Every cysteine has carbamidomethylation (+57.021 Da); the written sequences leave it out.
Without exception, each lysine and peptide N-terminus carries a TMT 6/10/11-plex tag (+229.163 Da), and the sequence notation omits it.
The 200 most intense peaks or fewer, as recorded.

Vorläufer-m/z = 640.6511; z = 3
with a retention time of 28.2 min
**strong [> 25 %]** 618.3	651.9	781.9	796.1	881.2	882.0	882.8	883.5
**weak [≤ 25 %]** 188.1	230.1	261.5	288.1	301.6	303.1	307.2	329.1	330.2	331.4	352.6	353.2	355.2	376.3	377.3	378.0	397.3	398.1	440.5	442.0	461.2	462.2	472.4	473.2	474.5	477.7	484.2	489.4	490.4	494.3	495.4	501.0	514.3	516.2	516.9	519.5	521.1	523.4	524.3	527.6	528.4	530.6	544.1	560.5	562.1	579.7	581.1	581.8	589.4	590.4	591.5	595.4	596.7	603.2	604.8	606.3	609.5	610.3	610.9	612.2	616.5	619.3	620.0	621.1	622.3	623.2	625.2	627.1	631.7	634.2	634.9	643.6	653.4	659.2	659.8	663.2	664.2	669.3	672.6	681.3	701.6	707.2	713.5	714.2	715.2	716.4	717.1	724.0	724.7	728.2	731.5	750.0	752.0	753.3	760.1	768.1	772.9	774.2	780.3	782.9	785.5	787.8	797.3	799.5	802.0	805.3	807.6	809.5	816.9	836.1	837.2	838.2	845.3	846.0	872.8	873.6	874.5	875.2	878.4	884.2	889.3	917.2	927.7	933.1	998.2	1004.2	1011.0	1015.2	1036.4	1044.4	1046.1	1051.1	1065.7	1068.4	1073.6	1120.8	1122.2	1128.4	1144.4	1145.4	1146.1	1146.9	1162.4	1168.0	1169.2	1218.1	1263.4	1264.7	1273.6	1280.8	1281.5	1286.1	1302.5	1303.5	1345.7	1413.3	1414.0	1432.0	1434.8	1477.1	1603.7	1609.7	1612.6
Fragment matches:
- 651.9: y8^2
- 796.1: y10^2
- 618.3: b3
- 772.9: b10^2
- 595.4: b7^2
- 590.4: a3
- 659.2: b8^2
- 603.2: y3 or y7^2
- 731.5: y4
- 619.3: b3 13C
- 523.4: y6^2
- 489.4: b2
- 376.3: y1
- 1302.5: y8
- 1303.5: y8 13C
Top candidate: VCEPCYEQLNK, carrying a sodium ion in place of a proton (+21.982 Da) at an undetermined site
Match confidence: 90%
Alternative assignments: none
Protein's organism: Mus musculus | Neutral mass: 1918.931 Da

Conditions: The study's record names Homo sapiens and Mus musculus. Sample details: material: sorted blood reticulocytes; method: TMT multiplexed, SPS-MS3 with FAIMS; fraction: BPRP fraction 01. The proteins were cleaved with trypsin. Fragmentation used: CID. MS2 resolution: low (0.5 m/z tolerance).